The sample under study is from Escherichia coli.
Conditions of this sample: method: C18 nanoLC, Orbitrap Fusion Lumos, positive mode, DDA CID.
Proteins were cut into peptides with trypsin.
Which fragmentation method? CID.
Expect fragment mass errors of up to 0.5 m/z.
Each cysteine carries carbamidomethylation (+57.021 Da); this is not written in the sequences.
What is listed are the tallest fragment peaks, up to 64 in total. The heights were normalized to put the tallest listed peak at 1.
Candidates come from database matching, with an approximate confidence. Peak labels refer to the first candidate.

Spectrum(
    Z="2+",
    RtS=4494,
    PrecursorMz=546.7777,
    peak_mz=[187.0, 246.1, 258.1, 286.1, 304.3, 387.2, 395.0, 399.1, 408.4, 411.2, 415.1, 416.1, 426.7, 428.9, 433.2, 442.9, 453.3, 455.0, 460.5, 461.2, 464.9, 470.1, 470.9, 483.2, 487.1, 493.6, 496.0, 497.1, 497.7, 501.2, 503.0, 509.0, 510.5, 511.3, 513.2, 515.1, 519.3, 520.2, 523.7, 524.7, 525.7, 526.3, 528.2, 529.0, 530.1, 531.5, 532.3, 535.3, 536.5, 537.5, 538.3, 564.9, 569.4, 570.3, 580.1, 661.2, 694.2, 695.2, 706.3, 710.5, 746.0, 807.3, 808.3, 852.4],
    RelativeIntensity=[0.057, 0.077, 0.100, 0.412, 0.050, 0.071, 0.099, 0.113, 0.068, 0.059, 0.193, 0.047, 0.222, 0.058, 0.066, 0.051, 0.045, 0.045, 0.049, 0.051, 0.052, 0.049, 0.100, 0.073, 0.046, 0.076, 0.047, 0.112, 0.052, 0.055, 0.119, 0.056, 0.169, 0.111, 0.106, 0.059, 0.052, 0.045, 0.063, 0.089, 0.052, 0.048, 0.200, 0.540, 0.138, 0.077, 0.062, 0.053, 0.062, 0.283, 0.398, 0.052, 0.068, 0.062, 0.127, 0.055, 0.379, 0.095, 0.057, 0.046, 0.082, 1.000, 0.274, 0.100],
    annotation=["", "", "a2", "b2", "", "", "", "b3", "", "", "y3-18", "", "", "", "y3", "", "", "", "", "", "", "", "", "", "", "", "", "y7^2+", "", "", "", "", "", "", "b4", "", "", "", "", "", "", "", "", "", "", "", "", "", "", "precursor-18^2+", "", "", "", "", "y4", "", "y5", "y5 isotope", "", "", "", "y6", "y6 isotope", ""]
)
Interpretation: VWLNFEER
Confidence: 99%
PTMs: none
Theoretical neutral mass: 1091.5400 Da
Error: +0.8 ppm
Share of listed intensity explained: 42%
Protein: Uncharacterized protein YjiH (yjiH, P39379)
Location: 211-218
Species: Escherichia coli
Stretches of unproven order: E6-R8